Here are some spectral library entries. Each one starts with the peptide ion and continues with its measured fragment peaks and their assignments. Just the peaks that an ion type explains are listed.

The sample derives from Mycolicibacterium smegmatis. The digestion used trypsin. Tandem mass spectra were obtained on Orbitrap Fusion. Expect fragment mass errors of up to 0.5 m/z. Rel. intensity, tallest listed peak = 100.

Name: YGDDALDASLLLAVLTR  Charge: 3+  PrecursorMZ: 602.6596
136.1 14 immonium Y
157.1 7 y1-H2O
175.1 25 y1
259.1 11 y2-NH3
276.1 19 y2
372.2 9 y3-NH3
389.3 26 y3
390.2 6 y3 isotope
445.6 10 b9-H2O 2+
451.1 9 b4
488.2 58 y4
489.2 21 y4 isotope
522.2 9 b5
559.3 100 y5
560.3 37 y5 isotope
617.2 6 b6-H2O
635.3 9 b6
672.4 79 y6
673.4 32 y6 isotope
750.4 11 b7
785.5 31 y7
786.5 19 y7 isotope
821.2 5 b8
890.4 15 b9-H2O
891.3 8 b9-H2O isotope
898.6 6 y8
908.3 9 b9
985.6 7 y9
1003.3 10 b10-H2O
1004.4 7 b10-H2O isotope
Chance of being right: 0.99